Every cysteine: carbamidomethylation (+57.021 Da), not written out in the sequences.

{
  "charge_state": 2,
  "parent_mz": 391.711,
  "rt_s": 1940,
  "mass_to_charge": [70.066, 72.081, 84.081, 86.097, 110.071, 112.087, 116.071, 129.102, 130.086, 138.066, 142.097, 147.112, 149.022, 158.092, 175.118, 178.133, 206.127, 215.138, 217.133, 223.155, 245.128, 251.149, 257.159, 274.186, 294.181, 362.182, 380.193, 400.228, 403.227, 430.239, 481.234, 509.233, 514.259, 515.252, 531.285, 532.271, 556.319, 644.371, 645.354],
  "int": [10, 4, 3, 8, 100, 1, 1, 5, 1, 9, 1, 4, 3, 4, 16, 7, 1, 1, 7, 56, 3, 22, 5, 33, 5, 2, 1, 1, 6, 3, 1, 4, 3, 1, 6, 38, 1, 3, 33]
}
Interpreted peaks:
ion	m/z
K-NH3 immonium	84.081
L/I immonium	86.097
H immonium	110.071
y1-H2O	129.102
y1-NH3	130.086
y1	147.112
a2	223.155
b2	251.149
y3-H2O	257.159
b3-NH3	362.182
y5-H2O	514.259
y5-NH3	515.252
y5	532.271
y6	645.354
Suggested sequence: HLQEGAK
Confidence: 0.80
Neutral mass: 781.407 Da

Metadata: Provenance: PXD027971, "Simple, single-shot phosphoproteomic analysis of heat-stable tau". Species listed for the study: Macaca mulatta and Rattus norvegicus. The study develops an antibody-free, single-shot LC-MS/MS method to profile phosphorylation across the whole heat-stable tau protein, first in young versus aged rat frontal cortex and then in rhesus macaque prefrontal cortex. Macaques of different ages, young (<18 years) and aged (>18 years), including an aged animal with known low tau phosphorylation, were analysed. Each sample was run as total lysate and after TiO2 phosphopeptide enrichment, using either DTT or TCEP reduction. Experimental condition: material: dorsolateral prefrontal cortex; time: 25.3 years of age; age group: aged; extract: heat-stable fraction, total lysate (unenriched). Protease used: trypsin. For these measurements the instrument was Q Exactive.